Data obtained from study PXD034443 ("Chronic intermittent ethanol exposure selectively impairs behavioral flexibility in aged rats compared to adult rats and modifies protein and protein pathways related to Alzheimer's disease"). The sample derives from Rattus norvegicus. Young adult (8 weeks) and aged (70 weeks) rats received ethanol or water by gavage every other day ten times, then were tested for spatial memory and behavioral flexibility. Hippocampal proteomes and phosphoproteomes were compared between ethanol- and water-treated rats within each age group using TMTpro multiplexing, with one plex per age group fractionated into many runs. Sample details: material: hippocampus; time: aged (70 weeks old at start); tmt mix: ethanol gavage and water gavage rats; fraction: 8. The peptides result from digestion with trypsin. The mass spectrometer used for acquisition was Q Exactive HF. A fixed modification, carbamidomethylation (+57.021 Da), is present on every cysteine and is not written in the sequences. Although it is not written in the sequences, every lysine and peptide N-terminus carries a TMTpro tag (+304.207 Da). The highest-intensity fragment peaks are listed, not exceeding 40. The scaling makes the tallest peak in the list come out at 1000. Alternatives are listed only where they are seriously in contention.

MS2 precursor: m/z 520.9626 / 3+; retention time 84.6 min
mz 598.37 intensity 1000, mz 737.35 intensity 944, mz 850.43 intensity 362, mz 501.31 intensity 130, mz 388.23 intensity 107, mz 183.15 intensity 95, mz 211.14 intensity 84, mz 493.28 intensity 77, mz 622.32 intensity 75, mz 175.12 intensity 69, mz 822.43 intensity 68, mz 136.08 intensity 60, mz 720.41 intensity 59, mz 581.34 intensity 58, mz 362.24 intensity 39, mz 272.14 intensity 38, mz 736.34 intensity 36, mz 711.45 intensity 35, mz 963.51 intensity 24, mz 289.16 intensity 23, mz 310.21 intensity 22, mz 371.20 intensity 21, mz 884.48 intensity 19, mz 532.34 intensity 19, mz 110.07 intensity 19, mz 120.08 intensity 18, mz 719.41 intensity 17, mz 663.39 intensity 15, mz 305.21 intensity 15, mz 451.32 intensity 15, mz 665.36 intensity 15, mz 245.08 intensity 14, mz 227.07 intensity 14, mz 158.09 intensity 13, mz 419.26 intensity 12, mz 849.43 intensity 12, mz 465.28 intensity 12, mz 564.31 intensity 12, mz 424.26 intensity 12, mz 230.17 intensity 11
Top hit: GMEDLIPLVNR, high, 99%
Modified residues: only the fixed ones
Formula: C62[13C]7H118N16[15N]2O20S
Calculated monoisotopic mass: 1559.8666 Da
Error: -0.4 ppm
Intensity explained: 91%
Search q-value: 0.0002
Protein match: Dynamin-1 (Dnm1, P21575)
Residues: 5-15
Protein's organism: Rattus norvegicus
Peak identities:
158.09 y1-NH3
175.12 y1
183.15 IP-CO internal
211.14 IP internal
227.07 ED-H2O internal
245.08 ED internal
272.14 y2-NH3
289.16 y2
305.21 intact tag
310.21 PLV internal
362.24 b1
371.20 y3-NH3
388.23 y3
424.26 PLVN internal
465.28 a2
493.28 b2
501.31 y4
581.34 y5-NH3
598.37 y5
622.32 b3
711.45 y6
737.35 b4
822.43 a5
850.43 b5
963.51 b6